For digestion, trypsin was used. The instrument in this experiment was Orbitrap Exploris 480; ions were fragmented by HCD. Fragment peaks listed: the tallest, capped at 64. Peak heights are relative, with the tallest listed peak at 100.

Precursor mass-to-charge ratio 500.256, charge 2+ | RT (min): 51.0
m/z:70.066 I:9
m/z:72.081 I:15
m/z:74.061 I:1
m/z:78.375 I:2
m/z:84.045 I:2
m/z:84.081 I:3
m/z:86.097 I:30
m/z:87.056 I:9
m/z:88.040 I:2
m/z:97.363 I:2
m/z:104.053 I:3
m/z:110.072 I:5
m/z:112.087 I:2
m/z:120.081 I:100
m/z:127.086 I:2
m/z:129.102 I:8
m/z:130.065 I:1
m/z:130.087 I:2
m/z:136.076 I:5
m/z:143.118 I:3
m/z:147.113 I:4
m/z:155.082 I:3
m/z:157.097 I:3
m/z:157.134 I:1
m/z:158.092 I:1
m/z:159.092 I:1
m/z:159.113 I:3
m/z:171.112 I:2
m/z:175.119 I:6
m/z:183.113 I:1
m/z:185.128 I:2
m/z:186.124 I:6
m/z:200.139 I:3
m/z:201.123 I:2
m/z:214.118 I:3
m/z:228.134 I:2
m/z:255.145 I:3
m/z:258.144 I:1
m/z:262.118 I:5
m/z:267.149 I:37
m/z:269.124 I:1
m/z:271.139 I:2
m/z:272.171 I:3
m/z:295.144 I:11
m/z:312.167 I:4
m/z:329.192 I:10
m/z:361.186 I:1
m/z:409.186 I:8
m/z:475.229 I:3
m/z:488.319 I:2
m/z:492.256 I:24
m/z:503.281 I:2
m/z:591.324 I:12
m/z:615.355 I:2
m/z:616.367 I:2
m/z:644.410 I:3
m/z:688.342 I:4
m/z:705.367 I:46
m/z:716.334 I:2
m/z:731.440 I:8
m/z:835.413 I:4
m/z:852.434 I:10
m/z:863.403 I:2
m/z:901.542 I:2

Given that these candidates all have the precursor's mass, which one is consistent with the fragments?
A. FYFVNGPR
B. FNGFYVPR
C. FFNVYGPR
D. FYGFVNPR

Answer: C (FFNVYGPR).

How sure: 99%
Peak identities:
70.066 Imm-P
72.081 Imm-V
87.056 Imm-N
112.087 Imm-R-NH3
120.081 Imm-F
127.086 int(GP-CO)
136.076 Imm-Y
155.082 int(GP)
158.092 y1-NH3+
175.119 y1+
186.124 int(NV-CO)
214.118 int(NV)
255.145 y2-NH3+
262.118 int(FN)
267.149 a2+
272.171 y2+
295.144 b2+
312.167 y3-NH3+
329.192 y3+
361.186 int(FNV)
409.186 b3+
475.229 y4-NH3+
492.256 y4+
591.324 y5+
688.342 y6-NH3+
705.367 y6+
835.413 y7-NH3+
852.434 y7+
Probable second peptide in the scan: VGISGVVLTR (2+), giving b2+ 157.097, y4+ 488.319, y6+ 644.410, y7+ 731.440, y9+ 901.542